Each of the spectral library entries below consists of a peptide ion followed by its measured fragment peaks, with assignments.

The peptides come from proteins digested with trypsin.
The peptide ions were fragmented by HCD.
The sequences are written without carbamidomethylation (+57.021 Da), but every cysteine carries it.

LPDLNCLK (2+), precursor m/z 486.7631
143.118 4
145.097 21
147.113 27 y1
171.112 6
173.092 13
173.129 6
175.087 5
175.119 11
183.149 11 a2
185.092 16
200.103 13
200.139 6
201.123 15
204.134 14
211.144 12 b2
212.140 4
213.087 25
217.137 44
228.134 6
229.118 7
233.129 5
235.107 58
240.133 5
243.095 11
245.131 17
254.150 4
256.164 5
260.197 5 y2
263.102 15
275.079 4
287.135 6
310.174 14
317.218 13
326.172 7 b3
333.187 6
344.197 4
356.178 15
388.161 4
407.229 32
420.225 6 y3
421.713 4
422.209 4
430.220 100 y7(2+)
440.215 5 int PDLN
471.238 5
494.261 6
503.191 6 int DLNC
503.297 5
534.272 19 y4
544.772 11
572.377 14
595.308 19
600.248 6 int PDLNC
632.350 6
647.352 37 y5
674.430 4
708.392 16
760.358 4
761.395 12
762.381 81 y6
799.501 12
827.432 4
859.433 42 y7
941.459 5
Probability correct: 0.99

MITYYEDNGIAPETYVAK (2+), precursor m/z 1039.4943
147.113 7 y1
172.116 6
215.138 5 int IT
217.137 51 a2
218.150 16 y2
227.103 5 int PE
229.112 3
237.123 24 int TY-CO
245.132 27 b2
254.961 3
265.118 31 int TY
286.464 3
293.113 5 int YE
299.138 15 int YY-CO
302.150 3
310.141 7
312.382 3
317.219 14 y3
327.135 11 int YY
328.173 38 b3-H2O
346.179 33 b3
360.194 3
363.171 4
376.149 3
408.143 7
424.151 3
428.183 13 int TYY
463.237 4
467.382 3
480.283 12 y4
491.224 18 b4-H2O
509.248 4 b4
557.229 4
562.288 5
571.202 4 int YYED
572.273 4
581.327 21 y5
590.283 16 int PETYV
618.334 3
633.324 4
643.306 6
661.317 17 int PETYVA
732.353 3
771.403 4
789.422 5 y7-H2O
807.425 100 y7
878.461 68 y8
927.381 4
991.548 5 y9
1048.557 25 y10
1087.434 5 b9
1099.455 4
1162.604 16 y11
1163.630 6
1260.616 6 y12-NH3
1277.643 21 y12
1406.675 27 y13
1407.679 27 y13 isotope
1481.476 5
1488.786 15
1569.740 18 y14
1570.749 22 y14 isotope
1733.827 5
2052.051 4
Probability correct: 0.99